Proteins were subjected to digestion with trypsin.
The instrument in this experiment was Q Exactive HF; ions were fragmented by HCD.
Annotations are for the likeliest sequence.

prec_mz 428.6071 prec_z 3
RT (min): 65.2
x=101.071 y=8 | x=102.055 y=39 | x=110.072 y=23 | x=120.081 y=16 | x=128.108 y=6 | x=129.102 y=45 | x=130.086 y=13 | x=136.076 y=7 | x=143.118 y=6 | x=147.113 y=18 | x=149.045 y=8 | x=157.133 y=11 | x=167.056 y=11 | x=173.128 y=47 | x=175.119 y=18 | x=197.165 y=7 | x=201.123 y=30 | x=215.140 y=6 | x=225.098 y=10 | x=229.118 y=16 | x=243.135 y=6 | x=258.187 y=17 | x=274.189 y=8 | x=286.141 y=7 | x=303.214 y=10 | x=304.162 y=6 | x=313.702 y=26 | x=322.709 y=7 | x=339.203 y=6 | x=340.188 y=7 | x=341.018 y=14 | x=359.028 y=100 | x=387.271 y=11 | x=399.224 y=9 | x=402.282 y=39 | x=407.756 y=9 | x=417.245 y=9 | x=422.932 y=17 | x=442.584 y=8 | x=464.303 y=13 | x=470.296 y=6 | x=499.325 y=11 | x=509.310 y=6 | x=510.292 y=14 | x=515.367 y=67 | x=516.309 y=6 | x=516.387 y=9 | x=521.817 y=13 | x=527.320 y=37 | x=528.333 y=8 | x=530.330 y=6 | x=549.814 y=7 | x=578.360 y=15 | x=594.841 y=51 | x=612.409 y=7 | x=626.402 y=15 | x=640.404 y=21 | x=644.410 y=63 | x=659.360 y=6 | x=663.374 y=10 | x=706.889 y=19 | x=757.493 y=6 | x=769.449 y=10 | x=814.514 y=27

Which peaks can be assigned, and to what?
y1: 147.113
y2: 303.214
y3: 402.282
y4: 515.367
y4(2+): 258.187
y5: 644.410
y5(2+): 322.709
y6: 757.493
y7: 814.514
y8(2+): 464.303
y9(2+): 521.817
y10(2+): 578.360
b4: 470.296
b5: 527.320
b6: 640.404
b7: 769.449
y1-18: 129.102
y1-17: 130.086
y5-18: 626.402
y5-18(2+): 313.702
b3-18: 339.203
b3-17: 340.188
b5-18: 509.310
b5-17: 510.292
a5: 499.325
a6: 612.409
parent-17(3+): 422.932
int. LD-28: 201.123
int. LE-28: 215.140
int. LD: 229.118
int. LE: 243.135
int. DIG: 286.141
int. LDIG: 399.224
E immonium: 102.055

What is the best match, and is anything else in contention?
KLDIGLELVRK
Probability: 99%